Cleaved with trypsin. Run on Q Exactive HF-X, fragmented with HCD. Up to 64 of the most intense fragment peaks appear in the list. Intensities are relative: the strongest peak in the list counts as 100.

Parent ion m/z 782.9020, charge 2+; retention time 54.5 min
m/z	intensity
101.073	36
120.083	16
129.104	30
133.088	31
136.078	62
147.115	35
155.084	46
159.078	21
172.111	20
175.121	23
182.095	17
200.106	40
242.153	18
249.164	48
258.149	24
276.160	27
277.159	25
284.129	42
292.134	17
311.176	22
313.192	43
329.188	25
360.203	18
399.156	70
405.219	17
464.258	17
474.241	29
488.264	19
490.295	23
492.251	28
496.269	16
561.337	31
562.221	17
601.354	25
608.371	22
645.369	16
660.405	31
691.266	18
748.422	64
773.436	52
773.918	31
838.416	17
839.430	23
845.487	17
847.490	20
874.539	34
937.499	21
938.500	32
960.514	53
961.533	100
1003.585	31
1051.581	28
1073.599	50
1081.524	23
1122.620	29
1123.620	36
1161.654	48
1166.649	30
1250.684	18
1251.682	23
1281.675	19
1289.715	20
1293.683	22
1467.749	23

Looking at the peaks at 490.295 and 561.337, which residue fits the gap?
Here the gap is 71.042, a match for alanine (A) with its residue mass of 71.037.

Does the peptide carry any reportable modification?
Modifications to report: none.

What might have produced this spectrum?
  PGEDYETIVATIEK - confident

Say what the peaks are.
129.10 is y_1-H2O, 136.08 is Y immonium, 147.12 is y_1, 155.08 is b_2, 258.15 is y_2-H2O, 276.16 is y_2, 284.13 is b_3, 399.16 is b_4, 490.30 is y_4, 561.34 is y_5, 562.22 is b_5, 660.41 is y_6, 691.27 is b_6, 874.54 is y_8, 1003.59 is y_9, 1166.65 is y_10, 1281.68 is y_11, 1467.75 is y_13

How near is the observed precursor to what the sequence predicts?
The theoretical value, m/z 782.8907, yields a relative error of +14.5 ppm.

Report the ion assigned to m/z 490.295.
The ion at m/z 490.295 is y_4, corresponding to the last 4 residues (TIEK), charge 1+.

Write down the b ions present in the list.
b2, b3, b4, b5 and b6.